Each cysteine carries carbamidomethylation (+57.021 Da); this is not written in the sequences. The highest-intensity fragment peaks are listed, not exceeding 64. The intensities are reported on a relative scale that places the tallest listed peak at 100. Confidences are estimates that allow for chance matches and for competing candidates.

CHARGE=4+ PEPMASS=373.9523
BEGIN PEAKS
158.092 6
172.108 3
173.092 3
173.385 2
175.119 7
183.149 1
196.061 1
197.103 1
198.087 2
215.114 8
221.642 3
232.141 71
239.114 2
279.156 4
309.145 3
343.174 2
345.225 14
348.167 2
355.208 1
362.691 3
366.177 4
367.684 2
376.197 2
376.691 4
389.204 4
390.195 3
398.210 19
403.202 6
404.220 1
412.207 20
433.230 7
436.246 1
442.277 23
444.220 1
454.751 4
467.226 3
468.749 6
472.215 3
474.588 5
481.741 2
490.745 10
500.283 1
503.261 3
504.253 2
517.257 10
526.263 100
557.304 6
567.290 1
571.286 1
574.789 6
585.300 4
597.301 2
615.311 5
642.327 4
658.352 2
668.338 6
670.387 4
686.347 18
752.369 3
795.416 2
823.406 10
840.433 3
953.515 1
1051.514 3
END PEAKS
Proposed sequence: ADRELTHLDPLGR - 0.99
Precursor error: +0.5 ppm
Bond coverage: 12 of 12
Source protein: Cyclic pyranopterin monophosphate synthase (moaC, A0A0D8FXC7)
Protein positions: 2-14
Species: Ferrimicrobium acidiphilum
Residues whose order the peaks leave open: none
Marked peaks: y1-NH3 (158.092), y1 (175.119), y2-NH3 (215.114), y4^2 (221.642), y2 (232.141), internal TH (239.114), y5^2 (279.156), b3 (343.174), y3 (345.225), internal HLD (366.177), b7-H2O^2 (403.202), b7^2 (412.207), y11^3 (436.246), y4 (442.277), a4 (444.220), y8^2 (454.751), internal THLD (467.226), b8^2 (468.749), b4 (472.215), y12^3 (474.588), internal RELT (500.283), b9-H2O^2 (517.257), b9^2 (526.263), y5 (557.304), b5-H2O (567.290), b10^2 (574.789), b5 (585.300), a6 (658.352), b6-H2O (668.338), y6 (670.387), b6 (686.347), a7 (795.416), b7 (823.406), b9 (1051.514)

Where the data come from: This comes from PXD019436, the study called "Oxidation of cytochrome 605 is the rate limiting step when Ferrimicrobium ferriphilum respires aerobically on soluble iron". The sample is from Ferrimicrobium acidiphilum DSM 19497. Conditions of this sample: strain: DSM 19497; material: cells. The peptides come from proteins digested with trypsin. Tandem mass spectra were obtained on Orbitrap Fusion by means of HCD fragmentation.